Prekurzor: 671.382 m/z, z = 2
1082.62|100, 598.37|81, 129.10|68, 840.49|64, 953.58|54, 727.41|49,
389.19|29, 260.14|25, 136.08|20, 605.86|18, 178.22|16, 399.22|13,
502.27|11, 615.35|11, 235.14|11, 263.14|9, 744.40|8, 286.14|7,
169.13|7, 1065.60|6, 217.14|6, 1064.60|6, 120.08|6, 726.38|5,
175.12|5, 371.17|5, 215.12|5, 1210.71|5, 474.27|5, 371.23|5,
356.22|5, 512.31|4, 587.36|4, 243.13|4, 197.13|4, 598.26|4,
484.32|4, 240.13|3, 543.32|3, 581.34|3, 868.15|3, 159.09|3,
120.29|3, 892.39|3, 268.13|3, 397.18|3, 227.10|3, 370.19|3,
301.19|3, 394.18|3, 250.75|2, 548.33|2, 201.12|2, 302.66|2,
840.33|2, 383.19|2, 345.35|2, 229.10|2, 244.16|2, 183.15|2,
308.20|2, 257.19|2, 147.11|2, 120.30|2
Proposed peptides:
  MKELLEPVLNR 99%
Mods: none; Elemental formula: C59H104N16O17S; Monoisotopic mass: 1340.7486 Da; Residues whose order the peaks leave open: P7-N10
Peak assignments: 1082.62 (y9), 598.37 (y5), 840.49 (y7), 953.58 (y8), 727.41 (y6), 389.19 (b3), 260.14 (b2), 605.86 (y10^2), 502.27 (b4), 615.35 (b5), 744.40 (b6), 169.13 (PV-CO internal), 1065.60 (y9-H2O M+1), 1064.60 (y9-H2O), 726.38 (b6-H2O), 175.12 (y1), 371.17 (b3-H2O), 1210.71 (y10), 474.27 (a4), 371.23 (KEL internal), 356.22 (ELL internal), 587.36 (a5), 243.13 (EL internal), 197.13 (PV internal), 581.34 (y5-NH3), 227.10 (EP internal)

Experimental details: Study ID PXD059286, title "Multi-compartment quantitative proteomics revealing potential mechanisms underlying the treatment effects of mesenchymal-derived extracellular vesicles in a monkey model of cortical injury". Organism(s): Macaca mulatta. Recorded for this sample: material: depleted plasma; health: cortical injury of primary motor cortex; time: 14 days after injury (before second infusion). Protein digestion was performed with trypsin. Note that the data were acquired on Orbitrap Fusion Lumos with HCD fragmentation.